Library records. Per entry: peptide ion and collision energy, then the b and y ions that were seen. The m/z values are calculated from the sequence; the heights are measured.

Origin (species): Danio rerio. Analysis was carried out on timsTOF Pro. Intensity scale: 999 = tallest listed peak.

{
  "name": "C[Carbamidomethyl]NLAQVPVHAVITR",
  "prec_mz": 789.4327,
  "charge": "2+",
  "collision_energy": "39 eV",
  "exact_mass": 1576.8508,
  "mz_values": [275.081,388.165,389.251,488.319,559.356,587.261,686.329,892.536,991.605,1119.663,1190.700],
  "intensity_values": [816,204,693,469,184,224,734,999,591,204,550],
  "label": ["b2","b3","y3","y4","y5","b5","b6","y8","y9","y10","y11"]
}

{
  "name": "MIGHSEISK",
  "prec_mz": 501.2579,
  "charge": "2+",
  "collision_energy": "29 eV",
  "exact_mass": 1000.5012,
  "mz_values": [234.145,245.132,347.229,439.212,476.271,526.244,563.304,655.287,700.362,757.384,768.371,855.403,870.468],
  "intensity_values": [398,76,360,139,544,152,936,164,316,999,234,171,240],
  "label": ["y2","b2","y3","b4","y4","b5","y5","b6","y6","y7","b7","b8","y8"]
}

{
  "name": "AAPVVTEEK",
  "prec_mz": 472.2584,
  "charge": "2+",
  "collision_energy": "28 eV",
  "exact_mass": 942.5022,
  "mz_values": [276.155,339.203,405.198,506.246,605.314,704.383,801.435],
  "intensity_values": [377,154,461,999,899,261,353],
  "label": ["y2","b4","y3","y4","y5","y6","y7"]
}

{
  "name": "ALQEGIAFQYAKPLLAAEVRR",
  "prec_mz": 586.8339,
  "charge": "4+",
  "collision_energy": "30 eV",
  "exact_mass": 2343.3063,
  "mz_values": [313.187,315.688,331.220,351.206,407.748,430.288,442.230,464.290,499.251,512.817,559.331,576.864,612.383,630.368,693.914,701.405,709.377,757.944,814.489,831.478,857.980,866.996,923.539,952.049,1016.571,1024.626,1223.758],
  "intensity_values": [304,199,182,166,298,221,188,353,386,999,287,447,397,502,761,237,326,453,110,364,221,568,414,287,221,132,55],
  "label": ["b3","y5(2+)","y2","y6(2+)","y7(2+)","y3","b4","y8(2+)","b5","y9(2+)","y4","y10(2+)","y11(2+)","y5","y12(2+)","y6","b13(2+)","y13(2+)","y7","y14(2+)","b16(2+)","y15(2+)","y16(2+)","y17(2+)","y18(2+)","y9","y11"]
}

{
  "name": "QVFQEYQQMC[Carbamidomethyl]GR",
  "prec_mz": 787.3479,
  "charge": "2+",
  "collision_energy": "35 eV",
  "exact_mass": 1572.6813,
  "mz_values": [228.134,375.203,392.171,503.261,523.212,632.304,651.270,779.329,795.367,923.426,942.392,1051.484,1071.435,1182.525,1199.493,1346.562],
  "intensity_values": [655,815,494,482,402,838,425,999,241,103,218,115,459,287,103,115],
  "label": ["b2","b3","y3","b4","y4","b5","y5","y6","b6","b7","y7","b8","y8","b9","y9","y10"]
}

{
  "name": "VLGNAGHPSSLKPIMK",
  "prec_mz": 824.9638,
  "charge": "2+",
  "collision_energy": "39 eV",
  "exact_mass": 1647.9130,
  "mz_values": [213.160,270.181,278.153,384.224,391.237,455.261,488.290,512.283,616.385,649.342,729.469,746.394,816.501,833.426,903.533,920.458,1000.586,1033.542,1137.645,1161.637,1194.666,1265.703,1371.774,1379.746,1436.768,1502.815],
  "intensity_values": [40,180,274,145,101,293,999,163,247,425,124,19,52,19,23,107,197,23,153,107,19,75,21,21,52,38],
  "label": ["b2","b3","y2","b4","y3","b5","y4","b6","y5","b7","y6","b8","y7","b9","y8","b10","y9","b11","y10","b12","y11","y12","b14","y13","y14","b15"]
}

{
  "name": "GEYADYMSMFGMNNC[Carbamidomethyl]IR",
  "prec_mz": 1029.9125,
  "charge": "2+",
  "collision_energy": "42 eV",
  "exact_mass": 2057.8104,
  "mz_values": [288.203,350.135,421.172,448.234,536.199,562.277,676.320,699.262,807.360,830.303,864.381,917.335,1011.450,1048.375,1142.490,1195.443,1229.522,1360.563],
  "intensity_values": [366,389,343,183,450,381,175,999,183,313,511,214,442,175,374,69,221,76],
  "label": ["y2","b3","b4","y3","b5","y4","y5","b6","y6","b7","y7","b8","y8","b9","y9","b10","y10","y11"]
}

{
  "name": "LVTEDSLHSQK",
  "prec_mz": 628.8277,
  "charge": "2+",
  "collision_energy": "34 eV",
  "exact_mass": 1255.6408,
  "mz_values": [362.203,443.250,499.262,612.346,645.309,699.378,814.405,895.452,943.448,1044.496,1143.564],
  "intensity_values": [150,662,687,487,500,362,999,537,674,824,112],
  "label": ["y3","b4","y4","y5","b6","y6","y7","b8","y8","y9","y10"]
}

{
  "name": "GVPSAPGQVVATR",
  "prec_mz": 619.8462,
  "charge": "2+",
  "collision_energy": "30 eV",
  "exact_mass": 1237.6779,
  "mz_values": [341.182,347.204,412.219,446.272,509.272,545.341,673.399,694.352,730.421,827.473,898.510,985.543,1082.595],
  "intensity_values": [360,505,299,103,649,484,999,113,196,463,124,690,93],
  "label": ["b4","y3","b5","y4","b6","y5","y6","b8","y7","y8","y9","y10","y11"]
}